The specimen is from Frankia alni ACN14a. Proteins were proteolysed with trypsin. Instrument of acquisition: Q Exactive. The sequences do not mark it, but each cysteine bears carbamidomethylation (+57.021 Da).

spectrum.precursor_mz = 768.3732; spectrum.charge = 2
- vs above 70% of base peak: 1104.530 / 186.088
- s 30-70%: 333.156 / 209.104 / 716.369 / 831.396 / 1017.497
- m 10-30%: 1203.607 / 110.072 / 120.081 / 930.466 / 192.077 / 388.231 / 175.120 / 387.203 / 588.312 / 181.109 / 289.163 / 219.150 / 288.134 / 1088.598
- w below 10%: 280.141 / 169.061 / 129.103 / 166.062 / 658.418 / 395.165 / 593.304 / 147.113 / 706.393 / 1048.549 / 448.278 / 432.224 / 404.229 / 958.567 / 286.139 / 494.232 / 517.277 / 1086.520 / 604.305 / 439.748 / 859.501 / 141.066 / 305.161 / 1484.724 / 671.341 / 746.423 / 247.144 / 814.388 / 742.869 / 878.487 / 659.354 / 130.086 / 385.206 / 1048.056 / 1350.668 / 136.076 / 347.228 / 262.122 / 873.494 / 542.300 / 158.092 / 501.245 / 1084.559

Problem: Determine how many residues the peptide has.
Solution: It contains 16 residues.

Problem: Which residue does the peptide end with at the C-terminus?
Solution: Residue: arginine (R).

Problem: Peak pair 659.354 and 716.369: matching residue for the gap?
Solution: A difference of 57.015 is observed; it matches glycine (G), residue mass 57.021.

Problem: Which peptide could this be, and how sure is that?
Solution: ANFVSSVDGAAEVGGR
Probability: 99%
Next best: -

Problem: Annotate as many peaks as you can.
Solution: [(175.120, "y1"), (289.163, "y3"), (388.231, "y4"), (517.277, "y5"), (588.312, "y6"), (659.354, "y7"), (716.369, "y8"), (831.396, "y9"), (930.466, "y10"), (1017.497, "y11"), (1104.530, "y12"), (1203.607, "y13"), (1350.668, "y14"), (186.088, "b2"), (333.156, "b3"), (432.224, "b4"), (1086.520, "y12-H2O"), (169.061, "b2-NH3"), (501.245, "b5-H2O"), (158.092, "a2"), (305.161, "a3"), (404.229, "a4"), (219.150, "FV-CO internal"), (247.144, "FV internal"), (262.122, "NF internal"), (286.139, "EVG internal"), (120.081, "F immonium")]

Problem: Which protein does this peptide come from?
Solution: 5-amino-6-(5-phosphoribosylamino)uracil reductase (Riboflavin biosynthesis protein ribD) (ribD, Q0RNX4), residues 72 to 87.

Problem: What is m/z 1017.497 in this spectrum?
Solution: m/z 1017.497, ion y11, the last 11 residues (SVDGAAEVGGR), charge 1+.

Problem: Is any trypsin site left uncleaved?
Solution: None were missed.

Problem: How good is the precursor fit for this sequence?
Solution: Theoretical m/z = 768.3761, thus error = -3.7 ppm.